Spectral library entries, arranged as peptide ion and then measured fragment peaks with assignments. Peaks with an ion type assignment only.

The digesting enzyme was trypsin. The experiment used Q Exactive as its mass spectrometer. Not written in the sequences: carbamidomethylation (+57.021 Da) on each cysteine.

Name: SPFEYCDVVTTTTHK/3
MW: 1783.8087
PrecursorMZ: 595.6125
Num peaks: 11
129.102 8 y1-H2O
130.087 10 y1-NH3
136.076 28 imm Y
147.113 12 y1
157.097 17 a2
185.093 14 b2
284.170 21 y2
587.304 15 y5
688.362 100 y6
787.421 26 y7
899.330 66 b7
Conf.: 0.99